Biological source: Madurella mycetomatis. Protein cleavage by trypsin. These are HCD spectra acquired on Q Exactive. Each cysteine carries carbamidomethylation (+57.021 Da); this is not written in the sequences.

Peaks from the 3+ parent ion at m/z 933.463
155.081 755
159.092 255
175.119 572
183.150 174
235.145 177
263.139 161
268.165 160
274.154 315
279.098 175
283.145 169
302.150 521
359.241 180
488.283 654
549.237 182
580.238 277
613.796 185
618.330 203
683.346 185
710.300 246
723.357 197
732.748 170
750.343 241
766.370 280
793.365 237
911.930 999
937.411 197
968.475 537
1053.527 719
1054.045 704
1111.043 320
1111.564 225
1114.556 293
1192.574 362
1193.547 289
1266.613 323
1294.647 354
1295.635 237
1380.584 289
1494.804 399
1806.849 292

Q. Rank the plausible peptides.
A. IPGFYDGILPMTEEEALRYDEIAR
How sure: 0.99

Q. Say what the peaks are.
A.
m/z 175.119: y1+ +R
m/z 359.241: y3+ +IA
m/z 488.283: y4+ +E
m/z 766.370: y6+ +YD
m/z 911.930: y15++
m/z 968.475: y16++ +L
m/z 1053.527: y18++ +GI
m/z 1111.043: y19++ +D
m/z 1192.574: y20++ +Y
m/z 268.165: b3+ +IPG
m/z 750.343: b7+
m/z 183.150: a2+
m/z 155.081: internal PG
m/z 279.098: internal YD
m/z 302.150: internal PGF
m/z 580.238: internal PGFYD

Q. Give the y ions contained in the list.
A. y1, y3, y4, y6, y15, y16, y18, y19 and y20.

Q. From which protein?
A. Di- and tripeptidase DUG2 (MMYC01_202502, A0A175WDD8), residues 780 to 803.

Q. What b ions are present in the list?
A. b3 and b7.